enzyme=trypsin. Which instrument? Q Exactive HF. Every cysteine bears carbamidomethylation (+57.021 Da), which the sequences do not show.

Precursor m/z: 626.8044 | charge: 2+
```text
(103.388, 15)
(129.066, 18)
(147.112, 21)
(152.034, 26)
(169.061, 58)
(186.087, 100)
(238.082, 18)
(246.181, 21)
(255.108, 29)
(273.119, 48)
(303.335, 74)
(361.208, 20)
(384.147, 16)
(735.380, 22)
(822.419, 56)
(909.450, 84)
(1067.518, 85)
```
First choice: GQSASSSSTVDVK (prob. 0.99)
Modifications: none
Formula: C49H85N15O23
Calculated monoisotopic mass: 1251.5943 Da
Mass error: -0.0 ppm
Explained intensity: 77%
Measured neutral mass: 1251.594 Da
Peak assignments: y1+ (147.112), y2+ (246.181), y3+ (361.208), y7+ (735.380), y8+ (822.419), y9+ (909.450), y11+ (1067.518), b2+ (186.087), b3+ (273.119), b2-NH3+ (169.061), b3-H2O+ (255.108)